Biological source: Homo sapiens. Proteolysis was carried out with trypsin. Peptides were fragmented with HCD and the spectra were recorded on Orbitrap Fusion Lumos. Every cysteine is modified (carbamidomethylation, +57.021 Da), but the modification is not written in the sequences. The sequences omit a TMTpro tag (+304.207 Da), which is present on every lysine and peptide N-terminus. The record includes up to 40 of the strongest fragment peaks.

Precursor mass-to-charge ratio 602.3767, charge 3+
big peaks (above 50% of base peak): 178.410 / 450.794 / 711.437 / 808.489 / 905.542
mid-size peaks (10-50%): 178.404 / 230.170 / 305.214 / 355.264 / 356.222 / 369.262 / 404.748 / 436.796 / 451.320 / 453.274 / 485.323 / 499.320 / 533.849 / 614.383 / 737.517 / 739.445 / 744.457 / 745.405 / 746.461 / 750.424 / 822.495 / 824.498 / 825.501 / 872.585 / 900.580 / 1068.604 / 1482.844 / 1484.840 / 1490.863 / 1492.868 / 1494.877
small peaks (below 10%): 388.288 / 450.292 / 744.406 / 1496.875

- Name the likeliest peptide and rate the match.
  KYPPPYK (confidence 0.99)

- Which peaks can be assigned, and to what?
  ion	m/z
intact tag	305.214
y(3)^2+	356.222
b(1)^2+	369.262
y(4)^2+	404.748
b(2)^2+	450.794
y(1)	451.320
y(5)^2+	453.274
b(3)^2+	499.320
y(2)	614.383
y(3)	711.437
b(1)	737.517
y(4)	808.489
a(2)	872.585
b(2)	900.580
y(5)	905.542
y(6)	1068.604

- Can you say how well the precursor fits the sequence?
  Compared with the calculated m/z (602.3762), the error amounts to +0.8 ppm.

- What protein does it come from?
  Isoform 2 of Ubiquitin-associated protein 2-like (UBAP2L, Q14157-1), residues 970 to 976.

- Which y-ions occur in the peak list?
  y1, y2, y3, y4, y5 and y6.

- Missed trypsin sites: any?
  It contains 1, located after K1.